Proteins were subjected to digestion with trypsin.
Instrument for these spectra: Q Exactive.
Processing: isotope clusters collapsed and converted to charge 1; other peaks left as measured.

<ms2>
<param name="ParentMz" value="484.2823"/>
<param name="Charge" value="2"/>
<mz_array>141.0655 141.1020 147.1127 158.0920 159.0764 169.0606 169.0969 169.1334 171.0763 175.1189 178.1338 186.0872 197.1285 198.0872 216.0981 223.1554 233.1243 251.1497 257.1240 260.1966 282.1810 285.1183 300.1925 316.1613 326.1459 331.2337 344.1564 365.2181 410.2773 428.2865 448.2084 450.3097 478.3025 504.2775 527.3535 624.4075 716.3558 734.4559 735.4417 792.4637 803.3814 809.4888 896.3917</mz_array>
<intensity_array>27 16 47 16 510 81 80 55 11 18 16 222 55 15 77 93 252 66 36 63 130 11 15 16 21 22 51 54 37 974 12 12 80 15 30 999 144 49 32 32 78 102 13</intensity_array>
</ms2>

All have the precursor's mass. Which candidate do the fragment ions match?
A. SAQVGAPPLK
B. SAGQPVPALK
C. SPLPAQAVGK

B, i.e. SAGQPVPALK. Count the b and y ions that match: 4 for A, 10 for B and 1 for C.

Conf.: 0.99
Labelled peaks: 147.11 = y1, 260.20 = y2, 331.23 = y3, 428.29 = y4, 527.35 = y5, 624.41 = y6, 809.49 = y8, 159.08 = b2, 216.10 = b3, 344.16 = b4, 410.28 = y4-H2O, 735.44 = y7-NH3, 792.46 = y8-NH3, 141.07 = b2-H2O, 198.09 = b3-H2O, 326.15 = b4-H2O, 316.16 = a4, 141.10 = int PA-CO, 158.09 = int GQ-CO, 169.10 = int PA, 169.13 = int PV-CO, 186.09 = int GQ, 197.13 = int PV, 257.12 = int AGQ, 282.18 = int PAL, 365.22 = int PVPA, 478.30 = int PVPAL